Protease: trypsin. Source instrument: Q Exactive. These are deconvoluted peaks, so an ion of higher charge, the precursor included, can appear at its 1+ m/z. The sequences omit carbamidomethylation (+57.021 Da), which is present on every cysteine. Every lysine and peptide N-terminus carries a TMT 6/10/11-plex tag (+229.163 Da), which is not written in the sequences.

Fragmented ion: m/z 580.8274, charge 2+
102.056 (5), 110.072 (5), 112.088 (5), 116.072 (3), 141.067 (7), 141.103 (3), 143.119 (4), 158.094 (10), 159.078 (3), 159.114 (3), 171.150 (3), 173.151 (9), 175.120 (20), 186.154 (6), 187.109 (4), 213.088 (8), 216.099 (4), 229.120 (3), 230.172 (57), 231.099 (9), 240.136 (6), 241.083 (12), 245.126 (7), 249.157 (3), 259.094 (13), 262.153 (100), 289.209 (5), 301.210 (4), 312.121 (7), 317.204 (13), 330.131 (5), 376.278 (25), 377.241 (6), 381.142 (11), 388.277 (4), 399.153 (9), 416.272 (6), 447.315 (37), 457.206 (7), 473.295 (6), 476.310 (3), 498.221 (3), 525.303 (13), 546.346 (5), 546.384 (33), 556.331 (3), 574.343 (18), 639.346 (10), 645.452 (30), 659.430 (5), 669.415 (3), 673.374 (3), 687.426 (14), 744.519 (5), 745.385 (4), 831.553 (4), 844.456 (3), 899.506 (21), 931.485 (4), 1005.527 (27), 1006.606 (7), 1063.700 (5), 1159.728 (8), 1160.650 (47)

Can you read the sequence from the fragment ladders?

In neutral form, the 2+ precursor at m/z 580.8274 has a mass of 1159.640 Da.

y ladder (C-terminus first), start = water + proton (19.018):
y1 175.120: +156.102 = R
y2 262.153: +87.033 = S
y(n) 745.385: +483.232 = unidentified residues
y(n) 844.456: +99.071 = V
Taking the last y ion from MH+ leaves 316.19 = S with the terminal +229.16

Here is the b series, read from the N-terminus and starting from a proton (1.007):
b1 317.204: +316.197 = S with the terminal +229.16
b2 416.272: +99.068 = V
b3 473.295: +57.023 = G
b4 574.343: +101.048 = T
b5 687.426: +113.083 = L/I
b7 899.506: +212.080 = tentatively D + P, order unknown
Last b ion to whole peptide (MH+, less water): 243.13 = tentatively R + S, order unknown

Combined: SVGTL[212.080]SR. These steps give only the mass of each gap. Leu and Ile weigh the same, so both are written L.

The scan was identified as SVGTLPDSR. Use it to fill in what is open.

PD weighs 212.080, for the gap of 212.080.
The peptide's calculated mass is 1159.640 Da.

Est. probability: 99%
Peak assignments: 262.153 -> y2, 230.172 -> tag ion, 1160.650 -> p, 899.506 -> b7, 175.120 -> y1, 574.343 -> b4, 687.426 -> b5, 317.204 -> b1, 158.094 -> y1-NH3, 457.206 -> y4-NH3, 245.126 -> y2-NH3, 416.272 -> b2, 473.295 -> b3, 546.346 -> a4, 112.088 -> imm R-NH3, 659.430 -> a5, 289.209 -> a1, 388.277 -> a2, 745.385 -> y7, 669.415 -> b5-H2O, 556.331 -> b4-H2O, 844.456 -> y8